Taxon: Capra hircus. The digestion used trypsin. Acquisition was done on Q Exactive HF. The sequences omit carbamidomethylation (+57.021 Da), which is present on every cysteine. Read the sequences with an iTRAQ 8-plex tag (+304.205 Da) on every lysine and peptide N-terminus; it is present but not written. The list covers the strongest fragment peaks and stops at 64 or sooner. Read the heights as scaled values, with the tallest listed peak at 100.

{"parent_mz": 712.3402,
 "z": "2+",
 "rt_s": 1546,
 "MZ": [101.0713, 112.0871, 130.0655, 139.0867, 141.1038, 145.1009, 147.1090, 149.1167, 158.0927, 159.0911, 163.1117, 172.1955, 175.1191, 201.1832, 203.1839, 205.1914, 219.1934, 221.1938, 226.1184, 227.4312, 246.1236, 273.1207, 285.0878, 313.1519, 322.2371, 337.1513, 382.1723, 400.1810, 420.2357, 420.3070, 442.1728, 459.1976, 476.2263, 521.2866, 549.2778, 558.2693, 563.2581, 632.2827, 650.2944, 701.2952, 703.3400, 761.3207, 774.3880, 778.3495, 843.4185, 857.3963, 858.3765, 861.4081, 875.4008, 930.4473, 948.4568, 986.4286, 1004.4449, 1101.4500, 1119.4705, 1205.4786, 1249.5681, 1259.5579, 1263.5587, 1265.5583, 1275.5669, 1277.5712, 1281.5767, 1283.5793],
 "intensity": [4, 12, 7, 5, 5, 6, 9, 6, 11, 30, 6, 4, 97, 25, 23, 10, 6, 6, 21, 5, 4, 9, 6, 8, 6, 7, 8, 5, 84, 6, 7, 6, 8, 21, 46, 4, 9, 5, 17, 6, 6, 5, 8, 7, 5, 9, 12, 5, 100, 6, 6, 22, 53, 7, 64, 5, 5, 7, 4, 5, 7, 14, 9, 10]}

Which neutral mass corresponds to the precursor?
The calculation (m/z − 1.00728) × 2 returns 1422.666 Da.

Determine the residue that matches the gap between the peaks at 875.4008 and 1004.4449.
Observed difference: 129.0441. Matching residue: glutamate (E). Residue mass: 129.0426.

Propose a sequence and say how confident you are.
DEPQSSWDR
Estimated probability: 0.99
Could also be: -

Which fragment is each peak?
875.4008 (y7); 175.1191 (y1); 420.2357 (b1); 1004.4449 (y8); 549.2778 (b2); 159.0911 (Imm-W); 986.4286 (y8-H2O); 521.2866 (a2); 226.1184 (PQ internal); 650.2944 (y5); 112.0871 (Imm-R-NH3); 858.3765 (y7-NH3); 158.0927 (y1-NH3); 563.2581 (y4); 857.3963 (y7-H2O); 273.1207 (y2-NH3); 313.1519 (PQS internal); 774.3880 (b4); 476.2263 (y3); 778.3495 (y6); 948.4568 (b6); 459.1976 (y3-NH3); 930.4473 (b6-H2O); 703.3400 (parent-H2O^2); 400.1810 (PQSS internal); 1249.5681 (b8); 843.4185 (b5-H2O); 632.2827 (y5-H2O); 761.3207 (y6-NH3); 101.0713 (Imm-Q)

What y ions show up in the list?
y1, y3, y4, y5, y6, y7 and y8.

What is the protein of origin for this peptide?
Apolipoprotein A-I (A0A8C2NYH8), residues 25 to 33 (shared; other genes: 2).